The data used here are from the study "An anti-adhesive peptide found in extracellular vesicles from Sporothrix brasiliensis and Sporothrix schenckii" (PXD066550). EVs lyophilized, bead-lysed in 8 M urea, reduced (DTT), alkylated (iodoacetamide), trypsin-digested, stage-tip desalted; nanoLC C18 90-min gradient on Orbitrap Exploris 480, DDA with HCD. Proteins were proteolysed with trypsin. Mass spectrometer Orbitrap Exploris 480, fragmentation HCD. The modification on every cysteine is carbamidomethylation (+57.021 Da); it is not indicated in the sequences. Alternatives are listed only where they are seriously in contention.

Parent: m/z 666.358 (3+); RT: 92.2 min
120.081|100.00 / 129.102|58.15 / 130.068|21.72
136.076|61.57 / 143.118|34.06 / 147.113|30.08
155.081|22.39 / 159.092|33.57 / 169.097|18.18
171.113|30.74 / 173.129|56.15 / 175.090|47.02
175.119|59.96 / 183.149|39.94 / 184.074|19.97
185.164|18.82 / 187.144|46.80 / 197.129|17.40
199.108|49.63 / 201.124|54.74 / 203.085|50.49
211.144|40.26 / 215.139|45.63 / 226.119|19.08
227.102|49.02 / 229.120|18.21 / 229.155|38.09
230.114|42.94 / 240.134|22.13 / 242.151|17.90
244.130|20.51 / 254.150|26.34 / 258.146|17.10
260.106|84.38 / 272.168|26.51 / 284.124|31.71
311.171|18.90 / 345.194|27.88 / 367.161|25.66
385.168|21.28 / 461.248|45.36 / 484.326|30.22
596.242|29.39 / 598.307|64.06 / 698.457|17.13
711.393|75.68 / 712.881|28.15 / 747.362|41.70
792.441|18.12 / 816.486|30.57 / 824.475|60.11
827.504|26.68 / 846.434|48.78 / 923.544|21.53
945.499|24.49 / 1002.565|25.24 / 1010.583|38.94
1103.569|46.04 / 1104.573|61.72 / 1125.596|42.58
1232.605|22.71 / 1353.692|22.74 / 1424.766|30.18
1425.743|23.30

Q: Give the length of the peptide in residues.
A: Length: 20 residues.

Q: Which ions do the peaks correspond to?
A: [(175.119, "y1"), (461.248, "y5"), (598.307, "y6"), (711.393, "y7"), (824.475, "y8"), (923.544, "y9"), (1010.583, "y10"), (1125.596, "y11"), (1424.766, "y14"), (712.881, "y14(2+)"), (203.085, "b2"), (260.106, "b3"), (175.090, "a2"), (230.114, "internal GAT"), (242.151, "internal AGL")]

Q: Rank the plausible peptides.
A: MAGLTVADLDSVILHGGATR
Assignment confidence: 99%

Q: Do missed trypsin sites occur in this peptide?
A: It has none.

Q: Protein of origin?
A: Lumenal Hsp70 protein (LHS1, A0ABP0BPX8, Sporothrix eucalyptigena), residues 391 to 410.

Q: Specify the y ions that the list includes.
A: y1, y5, y6, y7, y8, y9, y10, y11 and y14.

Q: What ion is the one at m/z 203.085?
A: Peak at m/z 203.085, assigned b2: the first 2 residues (MA), charge 1+.